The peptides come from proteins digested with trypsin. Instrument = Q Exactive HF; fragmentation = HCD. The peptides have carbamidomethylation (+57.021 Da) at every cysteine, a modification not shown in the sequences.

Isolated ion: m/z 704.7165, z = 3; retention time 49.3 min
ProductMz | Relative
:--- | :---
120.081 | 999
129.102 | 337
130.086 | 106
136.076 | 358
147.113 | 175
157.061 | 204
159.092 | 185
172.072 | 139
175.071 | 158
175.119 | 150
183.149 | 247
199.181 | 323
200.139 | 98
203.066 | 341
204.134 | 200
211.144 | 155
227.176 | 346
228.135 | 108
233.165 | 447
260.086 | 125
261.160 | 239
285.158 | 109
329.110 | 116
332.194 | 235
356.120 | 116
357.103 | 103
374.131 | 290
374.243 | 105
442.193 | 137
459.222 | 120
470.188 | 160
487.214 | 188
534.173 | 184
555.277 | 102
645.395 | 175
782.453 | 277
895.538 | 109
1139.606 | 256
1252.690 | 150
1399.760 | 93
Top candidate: SDGNIILFIDEIHTLVGAGK - 99%
Mods: none; Molecular formula: C95H154N24O30; Matched intensity: 78%; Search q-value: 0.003; Measured neutral mass: 2111.128 Da; Termini: one end was not made by the enzyme
Annotated peaks: y(1) = 147.11, y(2) = 204.13, y(4) = 332.19, y(7) = 645.40, y(8) = 782.45, y(9) = 895.54, y(11) = 1139.61, y(12) = 1252.69, y(13) = 1399.76, b(2) = 203.07, b(3) = 260.09, b(4) = 374.13, b(5) = 487.21, y(1)-H2O = 129.10, y(1)-NH3 = 130.09, b(4)-H2O = 356.12, b(4)-NH3 = 357.10, b(5)-NH3 = 470.19, a(2) = 175.07, a(5) = 459.22, int. GN = 172.07, int. II-CO = 199.18, int. NI-CO = 200.14, int. II = 227.18, int. NI = 228.14, int. LF-CO = 233.17, int. LF = 261.16, int. GNI = 285.16, int. ILF = 374.24, immonium F = 120.08